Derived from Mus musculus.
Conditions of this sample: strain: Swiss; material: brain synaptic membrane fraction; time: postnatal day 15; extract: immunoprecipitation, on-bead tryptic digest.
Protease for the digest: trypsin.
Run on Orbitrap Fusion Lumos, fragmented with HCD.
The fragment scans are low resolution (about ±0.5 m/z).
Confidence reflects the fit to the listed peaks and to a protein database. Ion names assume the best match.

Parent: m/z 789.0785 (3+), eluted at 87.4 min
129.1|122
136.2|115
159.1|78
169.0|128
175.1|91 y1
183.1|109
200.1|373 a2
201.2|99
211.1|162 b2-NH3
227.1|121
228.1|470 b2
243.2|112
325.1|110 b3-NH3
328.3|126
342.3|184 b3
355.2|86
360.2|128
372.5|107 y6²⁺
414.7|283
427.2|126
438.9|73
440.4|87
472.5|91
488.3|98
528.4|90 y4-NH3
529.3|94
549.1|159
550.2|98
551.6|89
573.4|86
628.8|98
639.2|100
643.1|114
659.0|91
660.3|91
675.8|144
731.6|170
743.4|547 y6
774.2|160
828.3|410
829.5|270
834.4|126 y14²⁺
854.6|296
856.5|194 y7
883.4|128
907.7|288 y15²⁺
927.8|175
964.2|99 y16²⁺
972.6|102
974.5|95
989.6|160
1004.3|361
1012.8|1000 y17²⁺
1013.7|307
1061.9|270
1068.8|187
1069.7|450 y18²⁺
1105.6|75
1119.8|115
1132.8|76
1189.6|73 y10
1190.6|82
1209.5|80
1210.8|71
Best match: NLNPIFNESFAFDIPTEKLR
Conf.: fairly confident, 90%
Not ruled out: none
Elemental formula: C109H165N27O32 | Calculated mass: 2364.2114 Da | Matched intensity: 39% | Bond coverage: 9 of 19 | Source protein: Synaptotagmin-7 (Syt7, Q9R0N7) | Species: Mus musculus | Measured neutral mass: 2364.214 Da | Residues whose order the peaks leave open: N1-L2, N7-F10, A11-D13, P15-L19